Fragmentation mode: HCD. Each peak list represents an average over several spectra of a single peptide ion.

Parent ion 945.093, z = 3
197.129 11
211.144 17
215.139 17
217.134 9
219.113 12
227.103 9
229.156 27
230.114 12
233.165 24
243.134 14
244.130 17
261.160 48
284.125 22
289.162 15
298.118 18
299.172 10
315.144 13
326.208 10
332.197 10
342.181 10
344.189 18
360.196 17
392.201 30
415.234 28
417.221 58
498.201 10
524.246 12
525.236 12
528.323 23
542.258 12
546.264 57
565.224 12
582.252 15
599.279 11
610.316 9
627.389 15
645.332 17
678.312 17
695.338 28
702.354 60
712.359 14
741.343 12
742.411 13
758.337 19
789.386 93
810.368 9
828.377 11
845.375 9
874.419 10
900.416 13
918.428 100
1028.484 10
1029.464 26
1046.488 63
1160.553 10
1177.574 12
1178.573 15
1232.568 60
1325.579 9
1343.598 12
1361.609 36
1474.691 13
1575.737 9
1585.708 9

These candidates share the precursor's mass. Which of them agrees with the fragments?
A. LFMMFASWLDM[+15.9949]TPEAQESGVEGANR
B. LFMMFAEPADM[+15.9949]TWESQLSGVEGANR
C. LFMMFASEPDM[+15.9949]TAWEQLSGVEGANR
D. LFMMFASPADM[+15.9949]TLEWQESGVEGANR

D. Looking at matched b and y ions, we get 14 for A, 10 for B, 11 for C and 17 for D.

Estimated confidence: 0.99
Labelled peaks: int TL-H2O 197.129, int TL 215.139, int FA 219.113, a2 233.165, int LE 243.134, int SGV 244.130, b2 261.160, int PAD 284.125, y2 289.162, int WQ 315.144, y3 360.196, b3 392.201, y4 417.221, y5 546.264, y6 645.332, y7 702.354, b6 741.343, y8 789.386, b7-H2O 810.368, b7 828.377, y9-H2O 900.416, y9 918.428, y10-H2O 1028.484, y10-NH3 1029.464, y10 1046.488, y11 1232.568, y12-H2O 1343.598, y12 1361.609, y13 1474.691, y14 1575.737